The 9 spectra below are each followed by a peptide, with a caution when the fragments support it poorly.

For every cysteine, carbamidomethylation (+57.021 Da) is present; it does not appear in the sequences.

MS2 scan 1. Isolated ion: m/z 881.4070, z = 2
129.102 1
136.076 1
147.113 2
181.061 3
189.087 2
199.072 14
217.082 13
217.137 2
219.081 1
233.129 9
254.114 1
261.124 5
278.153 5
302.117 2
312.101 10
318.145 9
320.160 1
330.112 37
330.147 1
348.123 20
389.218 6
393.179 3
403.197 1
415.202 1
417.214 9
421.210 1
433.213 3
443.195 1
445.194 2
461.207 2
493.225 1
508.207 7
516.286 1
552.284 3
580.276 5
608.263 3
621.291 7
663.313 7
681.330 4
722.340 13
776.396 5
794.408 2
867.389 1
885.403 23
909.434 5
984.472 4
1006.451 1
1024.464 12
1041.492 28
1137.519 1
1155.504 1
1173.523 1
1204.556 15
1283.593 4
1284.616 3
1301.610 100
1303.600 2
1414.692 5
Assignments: y(1)+ at 147.11 | y(2)+ at 278.15 | y(3)+ at 393.18 | y(4)+ at 508.21 | y(5)+ at 621.29 | y(6)+ at 722.34 | y(7)+ at 885.40 | y(8)+ at 984.47 | y(9)+ at 1041.49 | y(10)+ at 1204.56 | y(11)+ at 1301.61 | y(12)+ at 1414.69 | b(2)+ at 217.08 | b(3)+ at 348.12 | b(4)+ at 461.21 | y(1)-H2O+ at 129.10 | y(2)-NH3+ at 261.12 | y(7)-H2O+ at 867.39 | y(9)-NH3+ at 1024.46 | y(11)-H2O+ at 1283.59 | b(2)-H2O+ at 199.07 | b(3)-H2O+ at 330.11 | b(4)-H2O+ at 443.20 | a(2)+ at 189.09 | a(4)+ at 433.21 | internal SM at 219.08 | internal PYG at 318.15 | internal YGV at 320.16 | internal PYGV at 417.21 | internal GVYT at 421.21 | internal TIDD at 445.19 | internal PYGVY at 580.28 | immonium Y at 136.08
What it could be:
1) ESMLPYGVYTIDDMK (prob. 99%)

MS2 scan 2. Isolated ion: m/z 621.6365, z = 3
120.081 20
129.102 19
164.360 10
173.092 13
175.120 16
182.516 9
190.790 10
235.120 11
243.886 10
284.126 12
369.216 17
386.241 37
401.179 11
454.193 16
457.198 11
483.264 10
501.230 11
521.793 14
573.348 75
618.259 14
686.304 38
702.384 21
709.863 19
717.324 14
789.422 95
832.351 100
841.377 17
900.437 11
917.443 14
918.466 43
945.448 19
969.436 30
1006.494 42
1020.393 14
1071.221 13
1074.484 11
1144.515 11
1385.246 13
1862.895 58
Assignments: y(1)+ at 175.12 | y(6)+ at 573.35 | y(7)+ at 702.38 | y(8)+ at 789.42 | y(9)+ at 918.47 | b(6)+ at 618.26 | b(7)+ at 717.32 | b(8)+ at 832.35 | b(9)+ at 945.45 | b(10)+ at 1074.48 | a(9)+ at 917.44 | precursor+ at 1862.90
What it could be:
1) KGGDMEVDLESEGGGVKR (prob. 90%)

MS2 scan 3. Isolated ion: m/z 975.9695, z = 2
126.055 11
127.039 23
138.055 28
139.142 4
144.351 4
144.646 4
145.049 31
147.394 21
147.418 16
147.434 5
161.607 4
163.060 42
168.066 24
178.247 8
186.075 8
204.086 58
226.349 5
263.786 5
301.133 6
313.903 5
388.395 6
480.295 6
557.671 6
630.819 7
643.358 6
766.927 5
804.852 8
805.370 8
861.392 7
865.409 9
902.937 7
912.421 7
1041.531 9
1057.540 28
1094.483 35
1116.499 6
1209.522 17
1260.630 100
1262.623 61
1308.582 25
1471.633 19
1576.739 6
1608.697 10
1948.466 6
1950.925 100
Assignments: y(7)+ at 865.41 | y(10)+ at 1094.48 | y(11)+ at 1209.52 | y(12)+ at 1308.58 | y(13)+ at 1471.63 | y(14)+ at 1608.70 | y(14)++ at 804.85 | y(15)++ at 861.39 | b(4)+ at 480.30 | b(5)+ at 643.36 | precursor+ at 1950.93
What it could be:
1) KTIHYVDGGDFGNREDK (prob. 90%)

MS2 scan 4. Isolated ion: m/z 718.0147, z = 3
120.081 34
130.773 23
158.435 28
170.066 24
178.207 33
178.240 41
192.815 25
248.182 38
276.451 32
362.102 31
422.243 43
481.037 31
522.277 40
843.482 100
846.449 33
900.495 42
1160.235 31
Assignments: y(7)+ at 843.48 | y(7)++ at 422.24 | y(8)+ at 900.50 | b(3)+ at 362.10 | immonium F at 120.08
What it could be:
1) DDMDIATTEIFGPVQQIMK (prob. 60%)

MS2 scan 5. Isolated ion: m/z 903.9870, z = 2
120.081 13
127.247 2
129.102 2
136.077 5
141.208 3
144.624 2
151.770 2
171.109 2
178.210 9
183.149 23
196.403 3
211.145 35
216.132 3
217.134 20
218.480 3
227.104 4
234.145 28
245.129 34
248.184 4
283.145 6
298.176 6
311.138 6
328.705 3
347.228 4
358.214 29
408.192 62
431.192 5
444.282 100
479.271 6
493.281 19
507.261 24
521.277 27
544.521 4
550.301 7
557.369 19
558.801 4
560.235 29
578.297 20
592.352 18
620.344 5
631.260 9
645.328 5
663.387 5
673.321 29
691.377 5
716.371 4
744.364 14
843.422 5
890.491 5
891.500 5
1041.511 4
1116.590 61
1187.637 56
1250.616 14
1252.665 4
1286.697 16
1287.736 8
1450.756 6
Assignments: y(2)+ at 234.15 | y(3)+ at 347.23 | y(4)+ at 444.28 | y(5)+ at 557.37 | y(8)+ at 890.49 | y(10)+ at 1116.59 | y(10)++ at 558.80 | y(11)+ at 1187.64 | y(12)+ at 1286.70 | b(2)+ at 211.15 | b(3)+ at 358.21 | b(4)+ at 521.28 | b(5)+ at 620.34 | b(6)+ at 691.38 | b(11)+ at 1250.62 | y(1)-H2O+ at 129.10 | y(2)-H2O+ at 216.13 | y(13)-H2O++ at 716.37 | a(2)+ at 183.15 | a(4)+ at 493.28 | a(5)+ at 592.35 | a(6)+ at 663.39 | internal PF-CO at 217.13 | internal PE at 227.10 | internal PF at 245.13 | internal FY-CO at 283.15 | internal PLS at 298.18 | internal FY at 311.14 | internal PFY at 408.19 | internal PEGF at 431.19 | internal PFYV at 507.26 | internal PEGFE at 560.24 | internal PFYVA at 578.30 | internal PEGFEI at 673.32 | immonium F at 120.08 | immonium Y at 136.08 | y(8)+ iso1 at 891.50
What it could be:
1) LPFYVAPEGFEIPLSK (prob. 99%)

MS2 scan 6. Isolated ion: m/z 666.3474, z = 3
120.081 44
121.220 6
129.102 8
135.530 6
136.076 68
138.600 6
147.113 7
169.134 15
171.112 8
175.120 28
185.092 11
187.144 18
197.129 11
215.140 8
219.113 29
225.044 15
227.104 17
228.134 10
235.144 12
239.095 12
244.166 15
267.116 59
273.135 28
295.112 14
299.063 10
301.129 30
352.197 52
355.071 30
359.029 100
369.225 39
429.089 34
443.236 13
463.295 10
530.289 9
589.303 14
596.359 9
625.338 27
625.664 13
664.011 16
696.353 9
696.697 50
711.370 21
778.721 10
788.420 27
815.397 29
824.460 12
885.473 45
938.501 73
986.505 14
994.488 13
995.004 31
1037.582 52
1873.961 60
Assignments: y(1)+ at 147.11 | y(2)+ at 244.17 | y(8)+ at 788.42 | y(9)+ at 885.47 | y(9)++ at 443.24 | y(10)+ at 986.51 | b(5)+ at 589.30 | b(7)+ at 815.40 | y(1)-H2O+ at 129.10 | y(14)-NH3++ at 696.35 | b(9)-NH3+ at 994.49
What it could be:
1) M[+15.9949]SLQLPEPVTPSASEVAPK (prob. 90%)

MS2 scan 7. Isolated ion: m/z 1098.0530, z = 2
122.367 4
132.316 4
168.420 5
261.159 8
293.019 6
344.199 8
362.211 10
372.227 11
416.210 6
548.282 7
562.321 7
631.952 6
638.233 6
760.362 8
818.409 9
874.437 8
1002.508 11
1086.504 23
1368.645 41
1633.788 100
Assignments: y(3)+ at 372.23 | y(9)+ at 874.44 | y(11)+ at 1086.50 | y(14)+ at 1368.65 | y(17)+ at 1633.79 | b(2)+ at 261.16 | b(3)+ at 362.21 | b(5)+ at 562.32 | y(16)-NH3++ at 760.36 | b(3)-H2O+ at 344.20 | internal PPAPGQ at 548.28
What it could be:
1) LFTVTPPAPGQPDGAADSTPQK (prob. 90%)

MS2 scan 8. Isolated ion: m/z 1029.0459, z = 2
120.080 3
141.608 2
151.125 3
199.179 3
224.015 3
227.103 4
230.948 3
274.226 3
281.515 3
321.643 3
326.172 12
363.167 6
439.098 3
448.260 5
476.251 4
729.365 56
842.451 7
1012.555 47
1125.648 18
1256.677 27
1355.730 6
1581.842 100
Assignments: y(8)+ at 729.37 | y(9)+ at 842.45 | y(11)+ at 1012.56 | y(12)+ at 1125.65 | y(13)+ at 1256.68 | y(16)+ at 1581.84 | b(4)+ at 363.17 | b(5)+ at 476.25 | internal PE at 227.10 | internal PEV at 326.17 | immonium F at 120.08
What it could be:
1) TGFGLPEVMLGLLPGGGGTQR (prob. 90%)

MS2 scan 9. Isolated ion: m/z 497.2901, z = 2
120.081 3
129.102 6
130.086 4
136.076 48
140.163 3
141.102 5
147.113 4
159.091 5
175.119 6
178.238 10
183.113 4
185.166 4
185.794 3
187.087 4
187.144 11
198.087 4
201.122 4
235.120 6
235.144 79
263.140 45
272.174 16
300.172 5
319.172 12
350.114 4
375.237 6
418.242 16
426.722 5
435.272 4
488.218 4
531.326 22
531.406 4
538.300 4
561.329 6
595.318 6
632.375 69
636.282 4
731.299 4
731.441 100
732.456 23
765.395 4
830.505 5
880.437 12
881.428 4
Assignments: y(1)+ at 175.12 | y(3)+ at 319.17 | y(4)+ at 418.24 | y(5)+ at 531.33 | y(6)+ at 632.38 | y(7)+ at 731.44 | y(8)+ at 830.51 | b(2)+ at 263.14 | a(2)+ at 235.14 | internal VT-H2O at 183.11 | internal VT at 201.12 | immonium Y at 136.08
What it could be:
1) YVVTLVGSR (prob. 99%)

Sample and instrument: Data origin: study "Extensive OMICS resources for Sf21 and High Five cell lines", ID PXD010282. The study's record names Spodoptera frugiperda and Trichoplusia ni. Digested with trypsin. Note that fragments of known charge are reported as if singly charged.